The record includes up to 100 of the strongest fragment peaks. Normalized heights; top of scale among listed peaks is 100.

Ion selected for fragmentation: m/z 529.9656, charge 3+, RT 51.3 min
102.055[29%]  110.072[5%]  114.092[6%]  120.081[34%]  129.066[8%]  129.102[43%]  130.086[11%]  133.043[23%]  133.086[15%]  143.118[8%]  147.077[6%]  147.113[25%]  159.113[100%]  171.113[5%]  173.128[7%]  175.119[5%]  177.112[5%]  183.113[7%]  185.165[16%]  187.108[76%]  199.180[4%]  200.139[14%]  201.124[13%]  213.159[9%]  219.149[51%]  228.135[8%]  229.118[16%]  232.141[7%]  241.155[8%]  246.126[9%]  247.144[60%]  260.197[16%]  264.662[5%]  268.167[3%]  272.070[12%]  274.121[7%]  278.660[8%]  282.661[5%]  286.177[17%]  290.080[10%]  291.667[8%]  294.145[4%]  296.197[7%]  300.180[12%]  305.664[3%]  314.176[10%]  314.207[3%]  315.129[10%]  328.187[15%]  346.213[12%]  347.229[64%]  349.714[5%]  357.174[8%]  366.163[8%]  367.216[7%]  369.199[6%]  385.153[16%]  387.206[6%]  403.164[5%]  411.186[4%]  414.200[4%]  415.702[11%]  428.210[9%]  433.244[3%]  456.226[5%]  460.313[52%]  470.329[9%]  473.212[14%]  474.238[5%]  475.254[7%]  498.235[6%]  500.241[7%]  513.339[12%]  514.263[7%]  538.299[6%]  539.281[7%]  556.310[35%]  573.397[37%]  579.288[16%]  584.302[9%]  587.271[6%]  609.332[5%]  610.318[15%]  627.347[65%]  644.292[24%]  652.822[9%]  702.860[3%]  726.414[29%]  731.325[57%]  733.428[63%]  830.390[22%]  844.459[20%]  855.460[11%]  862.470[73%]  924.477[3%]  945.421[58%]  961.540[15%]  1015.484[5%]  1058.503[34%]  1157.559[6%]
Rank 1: AKINEAVEC[Carbamidomethyl]LLSLK [confident]
Elemental formula: C69H122N18O22S
Calculated monoisotopic mass: 1586.8702 Da
Precursor mass error: +3.0 ppm
Matched intensity: 44%
Cleavages seen: 10 of 13
Protein: Bifunctional glutamate/proline--tRNA ligase (EPRS1, P07814)
Location: 848-861
Organism: Homo sapiens
Order taken from the database: A1-K2, I3-E5
Peaks accounted for: 102.055 immonium E, 129.102 y1-H2O, 130.086 y1-NH3, 133.043 immonium C(cam), 147.113 y1, 183.113 b2-NH3, 200.139 b2, 260.197 y2, 278.660 b5++, 296.197 b3-NH3, 305.664 b6-NH3++, 314.176 b6++, 314.207 LLS internal, 315.129 NEA internal, 347.229 y3, 367.216 y6++, 385.153 EC[Carbamidomethyl]L-H2O internal, 387.206 C[Carbamidomethyl]LL internal, 403.164 EC[Carbamidomethyl]L internal, 414.200 NEAV internal, 460.313 y4, 474.238 C[Carbamidomethyl]LLS internal, 538.299 b5-H2O, 539.281 b5-NH3, 556.310 b5, 573.397 y5, 609.332 b6-H2O, 610.318 b6-NH3, 627.347 b6, 726.414 b7, 733.428 y6, 844.459 y7-H2O, 855.460 b8, 862.470 y7, 961.540 y8, 1015.484 b9

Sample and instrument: Origin (species): Homo sapiens. The digesting enzyme was trypsin. MS2 fragmentation method: HCD.